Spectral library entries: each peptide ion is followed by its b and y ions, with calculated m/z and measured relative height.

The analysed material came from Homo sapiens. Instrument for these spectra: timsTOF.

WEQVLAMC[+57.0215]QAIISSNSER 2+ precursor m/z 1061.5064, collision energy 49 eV
[
[316.129]=38 = b2
[444.188]=50 = b3
[505.237]=100 = y4
[543.256]=40 = b4
[592.269]=42 = y5
[656.340]=41 = b5
[679.301]=49 = y6
[792.385]=22 = y7
[858.418]=46 = b7
[1104.564]=35 = y10
[1217.544]=16 = b10
[1264.595]=20 = y11
[1395.635]=7 = y12
[1466.673]=50 = y13
]

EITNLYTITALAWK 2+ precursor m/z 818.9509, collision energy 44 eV
[
[333.192]=39 = y2
[404.229]=65 = y3
[571.309]=57 = b5
[689.398]=14 = y6
[734.372]=100 = b6
[802.482]=37 = y7
[903.530]=34 = y8
[1066.593]=27 = y9
[1179.677]=39 = y10
]

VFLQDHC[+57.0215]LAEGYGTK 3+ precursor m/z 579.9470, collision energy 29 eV
[
[247.144]=26 = b2
[248.160]=8 = y2
[305.182]=15 = y3
[360.228]=12 = b3
[370.690]=17 = b6^2
[468.245]=11 = y4
[499.734]=18 = y9^2
[507.247]=14 = b8^2
[525.267]=12 = y5
[542.766]=15 = b9^2
[568.264]=35 = y10^2
[625.777]=11 = y11^2
[654.309]=11 = y6
[689.806]=50 = y12^2
[725.346]=23 = y7
[745.840]=7 = b13^2
[746.348]=100 = y13^2
[819.883]=53 = y14^2
[838.430]=12 = y8
[900.403]=12 = b7
[998.461]=29 = y9
[1084.524]=14 = b9
[1135.520]=8 = y10
[1250.547]=9 = y11
[1378.606]=8 = y12
]

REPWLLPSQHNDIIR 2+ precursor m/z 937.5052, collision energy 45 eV
[
[401.287]=100 = y3
[569.283]=31 = b4
[795.451]=23 = b6
[979.536]=39 = b8
[1079.559]=8 = y9
[1473.723]=28 = b12
]

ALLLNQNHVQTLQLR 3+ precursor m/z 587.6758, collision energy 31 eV
[
[288.203]=60 = y2
[416.262]=53 = y3
[497.793]=78 = y8^2
[529.346]=44 = y4
[618.844]=67 = y10^2
[630.393]=100 = y5
[675.865]=86 = y11^2
[732.408]=70 = y12^2
[758.452]=71 = y6
[788.950]=66 = y13^2
[845.492]=46 = y14^2
[857.520]=49 = y7
[994.579]=44 = y8
[1003.568]=42 = b9
[1108.622]=47 = y9
[1236.681]=36 = y10
]

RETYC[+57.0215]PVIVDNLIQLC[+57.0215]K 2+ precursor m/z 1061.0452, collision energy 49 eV
[
[307.143]=47 = y2
[387.199]=35 = b3
[420.228]=55 = y3
[548.286]=53 = y4
[550.262]=38 = b4
[710.293]=69 = b5
[774.454]=42 = y6
[888.497]=100 = y7
[906.414]=43 = b7
[1233.593]=49 = b10
]

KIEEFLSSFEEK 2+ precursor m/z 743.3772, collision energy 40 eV
[
[371.229]=31 = b3
[405.198]=12 = y3
[500.271]=29 = b4
[552.266]=18 = y4
[639.298]=4 = y5
[647.340]=34 = b5
[726.330]=100 = y6
[760.424]=10 = b6
[839.415]=60 = y7
[934.488]=35 = b8
[986.483]=11 = y8
[1115.526]=4 = y9
[1244.568]=11 = y10
[1357.652]=27 = y11
]